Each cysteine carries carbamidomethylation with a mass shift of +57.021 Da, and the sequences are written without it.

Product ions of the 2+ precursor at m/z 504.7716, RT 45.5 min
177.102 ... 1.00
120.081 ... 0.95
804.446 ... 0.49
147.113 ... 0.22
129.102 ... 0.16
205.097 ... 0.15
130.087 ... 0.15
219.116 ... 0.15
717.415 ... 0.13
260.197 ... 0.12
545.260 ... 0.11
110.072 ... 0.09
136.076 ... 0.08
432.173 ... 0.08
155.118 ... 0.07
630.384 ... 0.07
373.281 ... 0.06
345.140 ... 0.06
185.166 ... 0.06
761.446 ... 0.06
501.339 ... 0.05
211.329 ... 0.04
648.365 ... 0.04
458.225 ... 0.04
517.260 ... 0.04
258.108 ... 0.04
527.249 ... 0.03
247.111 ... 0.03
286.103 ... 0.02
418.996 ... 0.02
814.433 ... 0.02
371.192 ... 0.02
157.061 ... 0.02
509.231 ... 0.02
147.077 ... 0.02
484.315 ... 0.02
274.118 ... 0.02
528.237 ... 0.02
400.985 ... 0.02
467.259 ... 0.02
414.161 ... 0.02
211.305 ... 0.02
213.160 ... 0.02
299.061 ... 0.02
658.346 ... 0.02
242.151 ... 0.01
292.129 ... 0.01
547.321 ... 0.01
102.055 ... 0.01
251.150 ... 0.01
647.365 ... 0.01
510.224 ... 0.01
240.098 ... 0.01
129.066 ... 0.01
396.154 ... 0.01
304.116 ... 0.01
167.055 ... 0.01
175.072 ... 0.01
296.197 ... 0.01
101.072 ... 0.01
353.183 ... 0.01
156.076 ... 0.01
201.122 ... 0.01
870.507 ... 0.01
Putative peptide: GFSSEQLIK, 99%
Mods: none | Formula: C45H73N11O15 | Share of listed intensity explained: 78% | Backbone bonds with an ion: 7 of 8 | Measured neutral mass: 1007.529 Da | Order not shown by the fragments: G1-F2
Identified fragments: 177.102 a2, 120.081 F immonium, 804.446 y7, 147.113 y1, 129.102 y1-H2O, 205.097 b2, 130.087 y1-NH3, 717.415 y6, 260.197 y2, 432.173 int. SSEQ, 630.384 y5, 373.281 y3, 345.140 int. SEQ, 501.339 y4, 458.225 int. SEQL, 258.108 int. EQ, 286.103 int. SSE-H2O, 371.192 int. EQL, 157.061 int. SS-H2O, 147.077 int. SS-CO, 484.315 y4-NH3, 274.118 b3-H2O, 467.259 y8-H2O++, 242.151 int. QL, 292.129 b3, 102.055 E immonium, 240.098 int. EQ-H2O, 304.116 int. SSE, 175.072 int. SS, 101.072 Q immonium, 353.183 int. EQL-H2O

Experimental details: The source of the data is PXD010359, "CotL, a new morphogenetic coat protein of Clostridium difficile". Sample: Clostridioides difficile 630. Spore protein pellets in 8 M urea/100 mM NH4HCO3, sonicated, reduced (TCEP), alkylated (iodoacetamide), digested with Lys-C then trypsin, C18 desalted; nLC-1000 coupled to Q Exactive HF, DDA. Sample conditions: strain: 630; material: spores; extract: total spore proteins, urea 8 M. Peptides were produced with trypsin as the protease. Run on Q Exactive HF, fragmented with HCD.